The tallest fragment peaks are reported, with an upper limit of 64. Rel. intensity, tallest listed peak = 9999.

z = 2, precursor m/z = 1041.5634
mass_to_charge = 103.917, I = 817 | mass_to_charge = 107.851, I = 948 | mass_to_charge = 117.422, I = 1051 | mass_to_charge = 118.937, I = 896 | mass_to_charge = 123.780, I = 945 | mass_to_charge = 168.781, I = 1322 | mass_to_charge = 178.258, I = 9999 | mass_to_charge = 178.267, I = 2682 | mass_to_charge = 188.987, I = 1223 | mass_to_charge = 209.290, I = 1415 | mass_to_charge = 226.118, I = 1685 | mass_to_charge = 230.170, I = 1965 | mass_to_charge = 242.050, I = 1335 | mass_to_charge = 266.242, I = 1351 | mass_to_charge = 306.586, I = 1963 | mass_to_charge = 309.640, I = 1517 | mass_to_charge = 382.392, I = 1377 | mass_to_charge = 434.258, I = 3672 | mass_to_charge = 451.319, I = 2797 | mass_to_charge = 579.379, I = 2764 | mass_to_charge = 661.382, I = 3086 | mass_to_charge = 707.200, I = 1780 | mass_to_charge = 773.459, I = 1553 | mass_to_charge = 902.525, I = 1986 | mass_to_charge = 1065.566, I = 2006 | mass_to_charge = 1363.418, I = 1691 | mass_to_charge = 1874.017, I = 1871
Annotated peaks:
- y1, 451.32
- y2, 579.38
- y4, 773.46
- y6, 1065.57
- b1, 434.26
- b3, 661.38
- b5, 902.53
Call: [TMTpro]-EINLQDYEGHQK[TMTpro]
Estimated confidence: confident, 99%
Molecular formula: C79[13C]14H146N20[15N]4O29
Share of listed intensity explained: 32%
Cleavages seen: 7 of 11
Precursor neutral mass: 2081.112 Da
Residues whose order the peaks leave open: I2-N3, L4-Q5, Y7-E8, G9-H10

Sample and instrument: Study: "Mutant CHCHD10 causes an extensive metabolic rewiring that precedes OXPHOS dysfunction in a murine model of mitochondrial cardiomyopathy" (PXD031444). The sample derives from Mus musculus. Recorded for this sample: material: heart. Proteolysis was carried out with trypsin. The spectra come from Orbitrap Fusion Lumos, and fragmentation was by HCD.